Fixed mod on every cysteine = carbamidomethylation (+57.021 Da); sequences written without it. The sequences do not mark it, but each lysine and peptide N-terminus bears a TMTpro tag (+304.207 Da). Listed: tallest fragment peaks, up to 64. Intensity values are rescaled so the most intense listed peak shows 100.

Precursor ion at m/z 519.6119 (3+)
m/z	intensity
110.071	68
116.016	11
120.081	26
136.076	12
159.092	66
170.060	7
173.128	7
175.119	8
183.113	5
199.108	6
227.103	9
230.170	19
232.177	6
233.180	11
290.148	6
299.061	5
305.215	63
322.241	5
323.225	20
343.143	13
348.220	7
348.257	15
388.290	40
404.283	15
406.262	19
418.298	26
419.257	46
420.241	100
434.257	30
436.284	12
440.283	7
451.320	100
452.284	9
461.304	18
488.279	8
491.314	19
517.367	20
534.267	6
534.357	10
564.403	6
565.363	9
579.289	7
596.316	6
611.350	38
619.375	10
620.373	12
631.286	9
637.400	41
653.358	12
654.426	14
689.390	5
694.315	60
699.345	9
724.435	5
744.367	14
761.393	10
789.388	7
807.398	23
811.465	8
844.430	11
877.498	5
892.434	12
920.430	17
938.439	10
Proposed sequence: not identified
Measured neutral mass: 1555.814 Da

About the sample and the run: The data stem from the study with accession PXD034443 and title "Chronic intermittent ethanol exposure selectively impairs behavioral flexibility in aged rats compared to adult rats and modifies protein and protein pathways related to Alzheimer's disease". Sample: Rattus norvegicus. Cleavage enzyme: trypsin. Data acquired on Q Exactive HF.